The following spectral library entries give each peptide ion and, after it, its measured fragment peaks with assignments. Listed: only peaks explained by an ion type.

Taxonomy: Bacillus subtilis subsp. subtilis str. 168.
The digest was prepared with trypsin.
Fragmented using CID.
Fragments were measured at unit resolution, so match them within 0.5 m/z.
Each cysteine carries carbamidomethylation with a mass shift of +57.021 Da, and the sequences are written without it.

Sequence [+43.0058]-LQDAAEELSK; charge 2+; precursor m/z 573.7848
234.10 238 y2
285.24 149 b2
347.26 237 y3
400.22 319 b3
471.22 570 b4
476.31 225 y4
486.90 198 y9-H2O++
495.70 997 y9++
542.26 422 b5
564.70 698 parent-H2O++
605.36 668 y5
643.35 154 a6
671.40 84 b6
676.42 999 y6
747.41 247 y7
800.44 139 b7
844.49 77 y8-H2O
862.49 921 y8
913.44 528 b8
990.67 240 y9
1000.49 519 b9
Confidence: good

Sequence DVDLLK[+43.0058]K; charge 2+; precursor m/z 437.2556
147.13 29 y1
187.05 353 a2
215.01 229 b2
318.20 55 y2
330.07 141 b3
428.10 258 parent-H2O++
431.20 85 y3
544.49 80 y4
556.24 48 b5
642.41 95 y5-NH3
659.42 999 y5
660.27 25 y5 13C
727.40 77 b6
741.39 27 y6-NH3
Confidence: good